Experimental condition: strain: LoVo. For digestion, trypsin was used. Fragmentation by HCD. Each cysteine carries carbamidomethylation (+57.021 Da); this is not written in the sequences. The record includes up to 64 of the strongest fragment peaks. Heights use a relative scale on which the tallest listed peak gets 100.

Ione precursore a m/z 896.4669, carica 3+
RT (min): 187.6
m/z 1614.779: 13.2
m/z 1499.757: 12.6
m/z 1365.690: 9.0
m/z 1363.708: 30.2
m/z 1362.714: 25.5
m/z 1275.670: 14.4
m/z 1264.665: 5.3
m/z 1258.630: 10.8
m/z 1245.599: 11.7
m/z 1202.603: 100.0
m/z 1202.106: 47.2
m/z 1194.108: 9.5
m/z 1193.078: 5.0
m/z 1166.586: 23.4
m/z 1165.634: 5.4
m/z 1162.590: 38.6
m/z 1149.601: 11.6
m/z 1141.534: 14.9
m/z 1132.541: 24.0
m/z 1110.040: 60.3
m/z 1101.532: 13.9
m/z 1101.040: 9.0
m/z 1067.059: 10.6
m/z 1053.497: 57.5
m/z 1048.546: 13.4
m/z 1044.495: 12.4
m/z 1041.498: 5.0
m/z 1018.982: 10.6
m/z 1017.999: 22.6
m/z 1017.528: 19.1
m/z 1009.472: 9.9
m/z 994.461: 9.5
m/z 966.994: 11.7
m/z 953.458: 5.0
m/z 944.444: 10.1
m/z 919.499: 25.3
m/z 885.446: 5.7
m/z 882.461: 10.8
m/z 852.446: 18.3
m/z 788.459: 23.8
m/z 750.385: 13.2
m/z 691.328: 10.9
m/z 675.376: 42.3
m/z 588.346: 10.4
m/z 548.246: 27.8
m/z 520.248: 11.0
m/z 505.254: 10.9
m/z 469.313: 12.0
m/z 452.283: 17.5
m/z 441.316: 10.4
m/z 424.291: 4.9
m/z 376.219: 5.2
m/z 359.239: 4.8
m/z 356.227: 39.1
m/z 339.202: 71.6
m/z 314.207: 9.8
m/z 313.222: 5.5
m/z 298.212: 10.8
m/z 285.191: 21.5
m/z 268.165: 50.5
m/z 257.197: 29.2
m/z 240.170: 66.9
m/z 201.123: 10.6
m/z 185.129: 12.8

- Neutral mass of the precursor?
  2686.379 Da, from (m/z − 1.00728) × 3.

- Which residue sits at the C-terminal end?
  Arginine, written R.

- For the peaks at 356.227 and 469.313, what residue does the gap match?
  The observed gap, 113.086, agrees with the residue mass of leucine or isoleucine (L/I), 113.084.

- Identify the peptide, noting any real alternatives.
  (carb)-KLAILAEQYDHSINEMLSTQALR
Confidence in the match: 0.98

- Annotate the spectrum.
  - 185.129: internal LA
- 201.123: internal SI
- 257.197: a2
- 268.165: b2-NH3
- 285.191: b2
- 298.212: internal LAI
- 339.202: b3-NH3
- 356.227: b3
- 359.239: y3
- 441.316: a4
- 452.283: b4-NH3
- 469.313: b4
- 588.346: y5
- 675.376: y6
- 750.385: y13^2+
- 788.459: y7
- 919.499: y8
- 944.444: y16-H2O^2+
- 953.458: y16^2+
- 1009.472: y17-NH3^2+
- 1044.495: y18-H2O^2+
- 1048.546: y9
- 1053.497: y18^2+
- 1101.040: b19^2+
- 1101.532: y19-NH3^2+
- 1110.040: y19^2+
- 1162.590: y10
- 1166.586: y20^2+
- 1193.078: y21-H2O^2+
- 1202.106: y21^2+
- 1202.603: y21^2+ isotope
- 1258.630: y22^2+
- 1275.670: y11
- 1362.714: y12
- 1363.708: y12 isotope
- 1499.757: y13
- 1614.779: y14

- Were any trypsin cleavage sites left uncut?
  The chain stayed uncut after K1, which makes 1.